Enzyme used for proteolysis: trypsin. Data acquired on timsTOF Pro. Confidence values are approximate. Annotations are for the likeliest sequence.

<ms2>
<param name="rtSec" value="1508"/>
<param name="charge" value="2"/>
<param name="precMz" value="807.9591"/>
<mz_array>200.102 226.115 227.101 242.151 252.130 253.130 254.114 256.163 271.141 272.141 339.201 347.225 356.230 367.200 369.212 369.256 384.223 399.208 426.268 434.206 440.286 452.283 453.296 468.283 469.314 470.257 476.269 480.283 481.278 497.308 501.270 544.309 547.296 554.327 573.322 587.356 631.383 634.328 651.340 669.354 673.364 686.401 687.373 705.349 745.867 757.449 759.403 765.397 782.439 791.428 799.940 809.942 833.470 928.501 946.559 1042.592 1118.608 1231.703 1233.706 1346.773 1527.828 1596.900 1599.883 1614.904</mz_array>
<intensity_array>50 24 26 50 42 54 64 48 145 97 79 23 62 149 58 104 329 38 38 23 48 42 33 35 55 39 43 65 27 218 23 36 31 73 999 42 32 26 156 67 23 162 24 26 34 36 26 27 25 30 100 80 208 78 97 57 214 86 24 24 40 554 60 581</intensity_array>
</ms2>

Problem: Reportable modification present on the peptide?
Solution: No.

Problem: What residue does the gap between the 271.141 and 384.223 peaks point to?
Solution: Measured gap 113.082 versus residue mass 113.084: a match to leucine or isoleucine (L/I).

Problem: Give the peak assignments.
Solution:
mz,ion
573.322,y5
1614.904,precursor
384.223,b4
497.308,b5
1118.608,y10
833.470,y7
686.401,y6
651.340,b7-H2O
367.200,b4-NH3
271.141,b3
946.559,y8
1231.703,y11
554.327,b6
669.354,b7
480.283,b5-NH3
254.114,b3-NH3
356.230,a4
1042.592,b10
469.314,a5
253.130,b3-H2O
200.102,b2
256.163,int(AAL)
476.269,y4
227.101,int(PE)
782.439,b8
347.225,y3

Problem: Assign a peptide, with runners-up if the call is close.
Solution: QAALIGDLFIPESLK
Confidence: confident, 99%